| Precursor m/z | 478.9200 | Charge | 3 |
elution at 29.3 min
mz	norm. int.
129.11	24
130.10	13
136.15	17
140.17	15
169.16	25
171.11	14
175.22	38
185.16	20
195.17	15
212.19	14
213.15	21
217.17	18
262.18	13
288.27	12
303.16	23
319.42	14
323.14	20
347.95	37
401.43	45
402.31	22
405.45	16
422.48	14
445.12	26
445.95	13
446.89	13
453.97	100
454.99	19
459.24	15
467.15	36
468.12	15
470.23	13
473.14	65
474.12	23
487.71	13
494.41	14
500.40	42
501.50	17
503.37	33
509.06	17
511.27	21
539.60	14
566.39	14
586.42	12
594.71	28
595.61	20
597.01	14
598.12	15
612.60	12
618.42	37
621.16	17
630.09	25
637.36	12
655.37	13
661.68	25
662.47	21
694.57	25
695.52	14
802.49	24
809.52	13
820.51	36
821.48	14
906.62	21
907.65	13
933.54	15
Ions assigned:
y8(2+): 453.97
p-18(3+): 473.14
y3: 401.43
y4: 500.40
y1: 175.22
y6(2+): 347.95
y6: 694.57
b5-18 or y9(2+): 511.27
y8: 906.62
b2-17: 213.15
y4 13C: 501.50
y7(2+): 405.45
y5(2+): 319.42
y10(2+): 539.60
b2-18: 212.19
y6 13C: 695.52
y8 13C: 907.65
y7: 809.52
y5: 637.36
y2: 288.27
Assignment: QTQGNPDGHVILR
Match probability: 99%
Runners-up: none
Modifications: none; Calculated mass: 1433.7375 Da; Precursor error: +0.4 ppm; Bonds covered: 9 of 12; Cleavage: one end was not made by the enzyme; Stretches of unproven order: Q1-Q3, G4-N5

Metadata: Protease used: trypsin. Measured on Orbitrap Fusion (HCD). Fragments were measured at unit resolution, so match them within 0.5 m/z.